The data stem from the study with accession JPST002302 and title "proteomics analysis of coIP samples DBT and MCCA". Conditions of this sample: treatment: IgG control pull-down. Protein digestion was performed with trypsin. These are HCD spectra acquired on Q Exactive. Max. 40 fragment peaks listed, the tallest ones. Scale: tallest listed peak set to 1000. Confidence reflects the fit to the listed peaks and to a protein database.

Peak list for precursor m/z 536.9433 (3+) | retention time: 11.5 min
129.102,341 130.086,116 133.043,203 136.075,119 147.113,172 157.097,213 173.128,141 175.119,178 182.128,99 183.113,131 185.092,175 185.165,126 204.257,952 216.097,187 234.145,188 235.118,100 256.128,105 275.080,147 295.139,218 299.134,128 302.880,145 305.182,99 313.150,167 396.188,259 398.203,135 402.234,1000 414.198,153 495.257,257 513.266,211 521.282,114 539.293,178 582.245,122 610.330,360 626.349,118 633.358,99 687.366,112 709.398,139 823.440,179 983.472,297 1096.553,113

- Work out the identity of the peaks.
  - y1 +K, 147.113
- y2 +S, 234.145
- y3 +A, 305.182
- y4 +P, 402.234
- y5 +H, 539.293
- y6 +A, 610.330
- y7 +V, 709.398
- y8 +N, 823.440
- y9 +C[Carbamidomethyl], 983.472
- y10 +I, 1096.553
- b2 +PS, 185.092
- b3 +Q, 313.150
- b4 +T, 414.198
- b5 +V, 513.266
- b6 +I, 626.349
- y1-H2O, 129.102
- y1-NH3, 130.086
- y5-H2O, 521.282
- b3-H2O, 295.139
- b4-H2O, 396.188
- b5-H2O, 495.257
- a2, 157.097
- internal-SQ, 216.097
- internal-HP, 235.118
- internal-PAS, 256.128
- internal-C[Carbamidomethyl]N, 275.080
- immonium C(cam), 133.043

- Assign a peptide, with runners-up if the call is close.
  PSQTVIC[Carbamidomethyl]NVAHPASK 0.99

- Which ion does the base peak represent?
  The ion y4 accounts for m/z 402.234: the last 4 residues (PASK), charge 1+.

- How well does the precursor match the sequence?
  Error -0.6 ppm vs. calculated m/z 536.9436.

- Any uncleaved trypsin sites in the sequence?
  None were missed.